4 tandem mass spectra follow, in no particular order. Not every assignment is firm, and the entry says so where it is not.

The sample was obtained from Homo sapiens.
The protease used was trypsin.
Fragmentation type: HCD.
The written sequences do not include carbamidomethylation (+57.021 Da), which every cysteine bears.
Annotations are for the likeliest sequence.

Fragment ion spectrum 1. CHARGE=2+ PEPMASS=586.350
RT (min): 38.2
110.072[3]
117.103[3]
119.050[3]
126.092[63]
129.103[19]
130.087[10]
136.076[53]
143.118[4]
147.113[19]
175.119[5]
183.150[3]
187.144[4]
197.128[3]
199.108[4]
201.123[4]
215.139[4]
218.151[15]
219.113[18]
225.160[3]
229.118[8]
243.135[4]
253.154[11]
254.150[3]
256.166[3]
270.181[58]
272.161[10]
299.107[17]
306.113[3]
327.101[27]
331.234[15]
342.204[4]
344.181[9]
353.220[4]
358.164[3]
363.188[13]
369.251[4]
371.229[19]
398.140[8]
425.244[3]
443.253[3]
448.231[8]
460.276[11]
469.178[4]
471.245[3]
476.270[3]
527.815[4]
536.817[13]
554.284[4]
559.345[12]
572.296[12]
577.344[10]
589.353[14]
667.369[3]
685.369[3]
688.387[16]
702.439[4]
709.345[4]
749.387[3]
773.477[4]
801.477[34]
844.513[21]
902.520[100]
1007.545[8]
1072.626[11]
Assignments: y1 147.11, y2 218.15, y3 331.23, y4 460.28, y5 559.35, y6 688.39, y7 801.48, y8 902.52, y9 1072.63, y9²⁺ 536.82, b2 270.18, b3 371.23, y1-H2O 129.10, y1-NH3 130.09, y2-NH3 201.12, y4-NH3 443.25, y9-H2O²⁺ 527.82, b2-NH3 253.15, b3-H2O 353.22, precursor-H2O²⁺ 577.34, int TL-CO 187.14, int TL-H2O 197.13, int TL 215.14, int EV 229.12, int LE 243.14, int K(ac)T-H2O 254.15, int K(ac)T 272.16, int LEV 342.20, int TLE 344.18, int EVE 358.16, int LEVE 471.25, imm(K(ac)-NH3) 126.09, imm(K(ac)) 143.12
Top hit: VK(ac)TLEVEIAK, 0.60; else (ac)-VKTLEVEIAK, 0.40
Too few site-determining ions to place the modification firmly.

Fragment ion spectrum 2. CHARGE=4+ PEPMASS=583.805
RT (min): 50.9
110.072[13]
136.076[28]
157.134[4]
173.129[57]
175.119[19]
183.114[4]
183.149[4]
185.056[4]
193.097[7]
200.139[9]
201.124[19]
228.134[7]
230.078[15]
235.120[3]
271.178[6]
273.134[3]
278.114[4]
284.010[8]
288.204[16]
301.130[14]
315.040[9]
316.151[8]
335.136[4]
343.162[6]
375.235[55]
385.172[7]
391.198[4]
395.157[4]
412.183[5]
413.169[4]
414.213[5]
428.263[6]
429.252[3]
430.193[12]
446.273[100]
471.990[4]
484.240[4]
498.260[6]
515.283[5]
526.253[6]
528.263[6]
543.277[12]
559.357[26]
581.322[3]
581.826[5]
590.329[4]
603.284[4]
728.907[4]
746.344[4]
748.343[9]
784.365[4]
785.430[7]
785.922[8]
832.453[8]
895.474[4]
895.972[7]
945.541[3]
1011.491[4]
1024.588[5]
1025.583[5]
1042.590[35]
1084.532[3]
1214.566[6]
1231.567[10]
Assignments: y1 175.12, y2 288.20, y3 375.24, y4 446.27, y5 559.36, y8 832.45, y9 945.54, y10 1042.59, y11²⁺ 590.33, y14²⁺ 785.43, y16²⁺ 895.47, b2 201.12, b3 316.15, b4 430.19, b5 543.28, y2-NH3 271.18, y4-H2O 428.26, y10-H2O 1024.59, y11-H2O²⁺ 581.32, b2-H2O 183.11, b4-H2O 412.18, b4-NH3 413.17, b5-NH3 526.25, b7-NH3 746.34, a2 173.13, a5 515.28, int NL-CO 200.14, int NL 228.13, int DN 230.08, int HP 235.12, int YH-CO 273.13, int YN 278.11, int YH 301.13, int GYN 335.14, int LDN 343.16, int YNL 391.20, int LYH 414.21, int PLGSE 484.24, imm(H) 110.07, imm(Y) 136.08, y11-H2O²⁺ isotope 581.83, y16²⁺ isotope 895.97, y10-H2O isotope 1025.58
Top hit: SLDNLGYNLYHPLGSELASIR, 0.99

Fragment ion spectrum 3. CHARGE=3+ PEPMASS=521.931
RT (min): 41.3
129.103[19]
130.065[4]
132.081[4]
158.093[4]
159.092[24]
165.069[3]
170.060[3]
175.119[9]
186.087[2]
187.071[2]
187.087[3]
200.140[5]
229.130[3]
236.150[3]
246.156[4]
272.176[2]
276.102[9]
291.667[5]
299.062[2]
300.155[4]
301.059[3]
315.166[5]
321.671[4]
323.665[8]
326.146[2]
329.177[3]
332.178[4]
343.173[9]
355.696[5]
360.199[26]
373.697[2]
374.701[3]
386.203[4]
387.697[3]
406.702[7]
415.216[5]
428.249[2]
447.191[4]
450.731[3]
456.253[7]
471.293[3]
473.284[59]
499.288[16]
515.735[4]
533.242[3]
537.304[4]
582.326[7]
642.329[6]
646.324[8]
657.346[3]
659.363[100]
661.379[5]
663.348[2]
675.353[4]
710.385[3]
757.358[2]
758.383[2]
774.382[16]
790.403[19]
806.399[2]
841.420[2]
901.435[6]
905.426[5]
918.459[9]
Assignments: y1 175.12, y2 246.16, y3 360.20, y4 473.28, y5 659.36, y6 790.40, y7 918.46, b2 200.14, b3 315.17, b4 386.20, b5 499.29, b6 646.32, b6²⁺ 323.67, b7 774.38, b7²⁺ 387.70, b8 905.43, y1-NH3 158.09, y2-NH3 229.13, y3-NH3 343.17, y4-NH3 456.25, y5-NH3²⁺ 321.67, y7-NH3 901.44, b6-CH4SO 582.33, b7-CH4SO 710.39, b7-NH3 757.36, b8-CH4SO 841.42, a5 471.29, int NA 186.09, int DA 187.07, int M(ox)Q 276.10, int DAI 300.16, int KDAI 428.25, int DAIM(ox) 447.19, imm(W) 159.09
Top hit: AKDAIM(ox)QMWLNAR, 0.98

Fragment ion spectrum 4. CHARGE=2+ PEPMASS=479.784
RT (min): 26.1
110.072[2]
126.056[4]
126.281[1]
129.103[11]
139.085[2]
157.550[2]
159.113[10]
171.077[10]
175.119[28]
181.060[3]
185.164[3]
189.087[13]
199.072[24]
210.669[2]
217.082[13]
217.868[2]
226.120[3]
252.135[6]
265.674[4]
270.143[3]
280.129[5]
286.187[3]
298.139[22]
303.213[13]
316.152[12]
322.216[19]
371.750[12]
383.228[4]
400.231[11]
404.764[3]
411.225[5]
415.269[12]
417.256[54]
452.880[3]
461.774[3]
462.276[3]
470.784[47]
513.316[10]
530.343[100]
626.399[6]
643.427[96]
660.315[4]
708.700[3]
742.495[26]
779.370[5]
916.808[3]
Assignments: y1 175.12, y2 303.21, y3 417.26, y4 530.34, y4²⁺ 265.67, y5 643.43, y5²⁺ 322.22, y6 742.50, y6²⁺ 371.75, y7²⁺ 415.27, b2 217.08, b3 316.15, y2-NH3 286.19, y3-NH3 400.23, y4-NH3 513.32, y5-NH3 626.40, b2-H2O 199.07, b3-H2O 298.14, b4-H2O 411.23, a2 189.09, precursor-H2O²⁺ 470.78
Top hit: ESVLLNKR, 0.90